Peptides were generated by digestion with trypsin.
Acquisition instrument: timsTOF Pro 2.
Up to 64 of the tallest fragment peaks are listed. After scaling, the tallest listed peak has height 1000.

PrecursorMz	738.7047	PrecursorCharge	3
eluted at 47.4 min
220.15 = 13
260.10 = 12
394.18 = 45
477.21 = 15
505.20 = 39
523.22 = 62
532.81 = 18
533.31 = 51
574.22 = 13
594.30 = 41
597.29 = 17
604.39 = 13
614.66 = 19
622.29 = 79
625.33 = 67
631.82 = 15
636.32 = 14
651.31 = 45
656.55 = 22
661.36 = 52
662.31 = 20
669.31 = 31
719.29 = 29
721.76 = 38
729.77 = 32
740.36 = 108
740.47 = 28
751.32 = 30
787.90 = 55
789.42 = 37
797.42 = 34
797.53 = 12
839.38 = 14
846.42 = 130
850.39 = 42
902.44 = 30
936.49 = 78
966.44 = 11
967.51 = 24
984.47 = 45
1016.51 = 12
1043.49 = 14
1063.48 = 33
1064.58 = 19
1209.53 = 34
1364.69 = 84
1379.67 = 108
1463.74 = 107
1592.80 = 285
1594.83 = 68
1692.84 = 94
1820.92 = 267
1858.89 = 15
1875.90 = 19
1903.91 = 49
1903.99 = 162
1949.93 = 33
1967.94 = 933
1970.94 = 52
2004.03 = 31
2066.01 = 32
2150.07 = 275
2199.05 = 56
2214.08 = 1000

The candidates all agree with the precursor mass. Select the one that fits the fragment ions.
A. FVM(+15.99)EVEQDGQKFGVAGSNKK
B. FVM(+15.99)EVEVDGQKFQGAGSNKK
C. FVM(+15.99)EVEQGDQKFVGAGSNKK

B.

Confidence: 90%
Labelled peaks:
* 394.18 = b3
* 505.20 = int(M(+15.99)EVE)
* 523.22 = b4
* 533.31 = y5
* 594.30 = a5
* 622.29 = b5
* 625.33 = y12^2+
* 661.36 = y7
* 751.32 = b6
* 787.90 = y15-18^2+
* 789.42 = y8
* 846.42 = y16^2+
* 850.39 = b7
* 902.44 = y17-17^2+
* 936.49 = y9
* 984.47 = y18^2+
* 1064.58 = y10
* 1364.69 = y13
* 1463.74 = y14
* 1592.80 = y15
* 1820.92 = y17
* 1949.93 = y18-18
* 1967.94 = y18
* 2214.08 = parent